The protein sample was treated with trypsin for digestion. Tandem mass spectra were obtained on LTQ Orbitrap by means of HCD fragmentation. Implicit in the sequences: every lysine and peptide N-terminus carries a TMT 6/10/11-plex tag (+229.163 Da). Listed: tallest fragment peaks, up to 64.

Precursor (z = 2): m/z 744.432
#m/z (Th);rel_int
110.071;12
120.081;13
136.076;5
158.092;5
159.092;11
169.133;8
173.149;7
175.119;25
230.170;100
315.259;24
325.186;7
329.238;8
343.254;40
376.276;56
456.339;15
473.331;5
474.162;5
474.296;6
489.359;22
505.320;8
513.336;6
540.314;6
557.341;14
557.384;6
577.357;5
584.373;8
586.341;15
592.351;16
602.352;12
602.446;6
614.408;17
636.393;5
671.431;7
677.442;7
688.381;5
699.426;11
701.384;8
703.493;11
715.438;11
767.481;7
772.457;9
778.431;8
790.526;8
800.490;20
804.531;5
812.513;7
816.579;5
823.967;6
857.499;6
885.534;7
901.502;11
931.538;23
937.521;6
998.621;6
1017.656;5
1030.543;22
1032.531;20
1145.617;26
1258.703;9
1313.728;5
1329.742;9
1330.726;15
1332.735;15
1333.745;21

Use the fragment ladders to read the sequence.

For the precursor at m/z 744.432 in charge state 2+, the neutral mass is 1486.849 Da.

y ions read from the C-terminal end; the starting point is water plus a proton (19.018):
y1 175.119: +156.101 = R
y? 557.341: +382.222 = a gap, not read here
y? 688.381: +131.040 = M
y? 1032.531: +344.150 = a gap, not read here
y? 1145.617: +113.086 = L/I
Whole peptide (MH+) minus the last y ion: 342.24 = L/I with the terminal +229.16

b ladder, starting at 1.007 for a proton, read from the N-terminus:
b1 343.254: +342.247 = L/I with the terminal +229.16
b2 456.339: +113.085 = L/I
b3 557.384: +101.045 = T
b4 614.408: +57.024 = G
b5 800.490: +186.082 = W

Result: LLTGWM[382.222 Da]R, incomplete where a mass is shown. Each L may be isoleucine.

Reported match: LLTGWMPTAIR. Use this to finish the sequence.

PTAI weighs 382.222, for the gap of 382.222.
The whole peptide comes to 1486.853 Da, against 1486.849 measured.

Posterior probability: 99%
Ions assigned: [(158.092, "y1-NH3+"), (159.092, "imm W"), (175.119, "y1+"), (230.170, "tag ion"), (315.259, "a1+"), (343.254, "b1+"), (456.339, "b2+"), (540.314, "y5-NH3+"), (557.341, "y5+"), (557.384, "b3+"), (614.408, "b4+"), (688.381, "y6+"), (800.490, "b5+"), (1032.531, "y9+"), (1145.617, "y10+")]